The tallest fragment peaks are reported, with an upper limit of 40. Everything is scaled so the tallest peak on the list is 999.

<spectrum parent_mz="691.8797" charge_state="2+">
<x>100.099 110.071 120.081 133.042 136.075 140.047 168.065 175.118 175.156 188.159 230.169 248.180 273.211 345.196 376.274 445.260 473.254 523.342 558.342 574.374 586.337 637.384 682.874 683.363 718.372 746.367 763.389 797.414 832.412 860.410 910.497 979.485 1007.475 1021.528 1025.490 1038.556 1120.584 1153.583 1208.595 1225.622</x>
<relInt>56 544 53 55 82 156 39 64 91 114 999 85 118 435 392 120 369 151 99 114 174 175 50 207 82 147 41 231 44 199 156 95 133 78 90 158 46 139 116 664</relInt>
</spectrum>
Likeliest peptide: (tmt)-DQLC(cam)NFK(tmt) [0.99]
Modified residues: a TMT 6/10/11-plex tag on the N-terminus, carbamidomethylation on C4 and a TMT 6/10/11-plex tag on K7
Chemical formula: C55[13C]8H101N13[15N]2O17S
Error: +1.4 ppm
Share of listed intensity explained: 64%
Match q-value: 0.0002
From protein: MAM and LDL-receptor class A domain-containing protein (NEMVEDRAFT_v1g239043, A7RL31)
Precursor neutral mass: 1381.745 Da
Order taken from the database: none
Peak assignments:
tag ion: 230.169
b1: 345.196
y1: 376.274
b2: 473.254
y4: 797.414
prec-NH3^2+: 683.363
b5: 860.410
y3: 637.384
b3: 586.337
y6: 1038.556
y5: 910.497
y2: 523.342
b4: 746.367
b6: 1007.475
a2: 445.260
a3: 558.342
a6: 979.485
a4: 718.372
y6-NH3: 1021.528
immonium C(cam): 133.042
immonium F: 120.081
prec-H2O^2+: 682.874
a5: 832.412

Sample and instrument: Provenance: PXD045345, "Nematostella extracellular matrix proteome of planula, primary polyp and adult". The sample was taken from Nematostella vectensis. Sample conditions: material: decellularized mesoglea (extracellular matrix). The digest was prepared with trypsin. MS used: Q Exactive.